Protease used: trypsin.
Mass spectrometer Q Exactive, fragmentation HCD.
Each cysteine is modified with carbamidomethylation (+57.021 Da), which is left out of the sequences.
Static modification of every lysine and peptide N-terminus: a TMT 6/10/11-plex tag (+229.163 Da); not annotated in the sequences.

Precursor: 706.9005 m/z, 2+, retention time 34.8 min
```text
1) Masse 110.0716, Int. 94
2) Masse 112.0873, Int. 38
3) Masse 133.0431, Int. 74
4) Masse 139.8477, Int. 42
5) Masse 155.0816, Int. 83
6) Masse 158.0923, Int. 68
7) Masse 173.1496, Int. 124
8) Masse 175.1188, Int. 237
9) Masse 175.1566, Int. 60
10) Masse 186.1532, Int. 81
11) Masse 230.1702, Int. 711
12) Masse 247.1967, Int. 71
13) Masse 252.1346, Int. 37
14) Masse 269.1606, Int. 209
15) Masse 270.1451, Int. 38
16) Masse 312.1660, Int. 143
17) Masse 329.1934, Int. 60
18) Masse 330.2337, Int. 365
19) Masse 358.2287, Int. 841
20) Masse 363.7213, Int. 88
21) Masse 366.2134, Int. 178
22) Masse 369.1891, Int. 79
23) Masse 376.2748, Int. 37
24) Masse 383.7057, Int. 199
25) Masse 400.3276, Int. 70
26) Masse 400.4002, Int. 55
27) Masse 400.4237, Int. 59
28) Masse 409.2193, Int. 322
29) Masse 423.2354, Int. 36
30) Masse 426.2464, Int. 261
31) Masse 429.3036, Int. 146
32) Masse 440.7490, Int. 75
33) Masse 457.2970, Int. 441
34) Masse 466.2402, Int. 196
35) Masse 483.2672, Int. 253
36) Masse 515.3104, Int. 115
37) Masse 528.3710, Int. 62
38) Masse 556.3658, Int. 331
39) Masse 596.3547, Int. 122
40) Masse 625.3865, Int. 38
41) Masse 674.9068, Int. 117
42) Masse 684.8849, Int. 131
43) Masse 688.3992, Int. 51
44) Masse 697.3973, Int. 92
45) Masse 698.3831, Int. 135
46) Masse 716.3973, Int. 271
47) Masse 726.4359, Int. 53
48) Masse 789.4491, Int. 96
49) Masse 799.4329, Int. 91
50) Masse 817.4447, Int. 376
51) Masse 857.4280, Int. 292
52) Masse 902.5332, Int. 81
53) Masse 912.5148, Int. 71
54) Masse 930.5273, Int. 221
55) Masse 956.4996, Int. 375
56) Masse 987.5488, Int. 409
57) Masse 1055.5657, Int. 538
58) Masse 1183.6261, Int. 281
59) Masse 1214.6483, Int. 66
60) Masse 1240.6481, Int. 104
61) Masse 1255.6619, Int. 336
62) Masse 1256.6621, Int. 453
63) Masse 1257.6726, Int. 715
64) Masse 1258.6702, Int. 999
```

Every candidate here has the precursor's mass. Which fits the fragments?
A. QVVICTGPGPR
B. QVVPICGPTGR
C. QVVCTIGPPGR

QVVCTIGPPGR, choice C.

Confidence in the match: high, 99%
Labelled peaks: 175.12 y1 | 329.19 y3 | 426.25 y4 | 483.27 y5 | 596.35 y6 | 697.40 y7 | 857.43 y8 | 956.50 y9 | 1055.57 y10 | 358.23 b1 | 457.30 b2 | 556.37 b3 | 716.40 b4 | 817.44 b5 | 930.53 b6 | 987.55 b7 | 158.09 y1-17 | 312.17 y3-17 | 409.22 y4-17 | 466.24 y5-17 | 799.43 b5-18 | 912.51 b6-18 | 330.23 a1 | 429.30 a2 | 528.37 a3 | 688.40 a4 | 789.45 a5 | 902.53 a6 | 698.38 precursor-17^2 | 155.08 int. GP | 252.13 int. GPP | 112.09 immonium R-17 | 133.04 immonium C(cam) | 230.17 tag ion